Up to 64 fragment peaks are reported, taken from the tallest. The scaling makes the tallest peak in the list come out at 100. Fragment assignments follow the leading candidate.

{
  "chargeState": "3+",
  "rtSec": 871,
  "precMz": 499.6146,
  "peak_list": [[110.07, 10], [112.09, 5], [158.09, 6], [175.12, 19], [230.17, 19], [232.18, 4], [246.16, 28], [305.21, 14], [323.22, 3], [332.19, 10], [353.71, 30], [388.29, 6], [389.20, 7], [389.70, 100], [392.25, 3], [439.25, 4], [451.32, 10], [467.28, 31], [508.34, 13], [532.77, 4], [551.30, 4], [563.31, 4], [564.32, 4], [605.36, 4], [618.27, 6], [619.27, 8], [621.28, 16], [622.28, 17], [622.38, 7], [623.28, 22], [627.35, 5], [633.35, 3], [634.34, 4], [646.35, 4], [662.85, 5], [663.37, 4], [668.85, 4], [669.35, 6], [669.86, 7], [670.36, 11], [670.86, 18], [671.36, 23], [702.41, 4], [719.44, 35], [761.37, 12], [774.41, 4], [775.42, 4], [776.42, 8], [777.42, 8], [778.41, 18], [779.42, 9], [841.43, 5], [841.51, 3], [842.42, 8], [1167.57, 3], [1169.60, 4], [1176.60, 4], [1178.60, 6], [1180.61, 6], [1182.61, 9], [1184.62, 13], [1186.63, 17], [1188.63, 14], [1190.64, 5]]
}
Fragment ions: b4^2 = 389.70; y4 = 719.44; b4 = 778.41; cleaved tag = 305.21; y2 = 508.34; b4-NH3 = 761.37; y1 = 451.32; b3^2 = 332.19; y3 = 622.38; R-NH3 immonium = 112.09; y3-NH3 = 605.36; b3-NH3 = 646.35; y4-NH3 = 702.41; b3 = 663.37; b1 = 392.25
Proposed sequence: (tmtpro)-SRDDPNGK(tmtpro)
Probability: 0.99
Molecular formula: C50[13C]14H107N15[15N]4O21
Monoisotopic mass: 1495.8240 Da
Mass error: -1.4 ppm
Matched intensity: 34%
Bonds covered: 6 of 7
Residues the ladder does not order: R2-D3

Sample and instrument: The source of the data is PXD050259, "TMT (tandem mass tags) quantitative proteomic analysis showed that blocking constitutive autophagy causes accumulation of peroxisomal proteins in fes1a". Sample from Arabidopsis thaliana. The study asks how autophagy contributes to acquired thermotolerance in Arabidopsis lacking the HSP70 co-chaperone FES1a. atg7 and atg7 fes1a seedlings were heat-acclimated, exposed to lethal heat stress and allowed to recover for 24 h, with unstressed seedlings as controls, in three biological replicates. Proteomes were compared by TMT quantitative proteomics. Conditions of this sample: material: seedlings; medium: MS solid medium. Digestion: trypsin. Fragmentation was carried out by HCD, with Q Exactive HF as the instrument.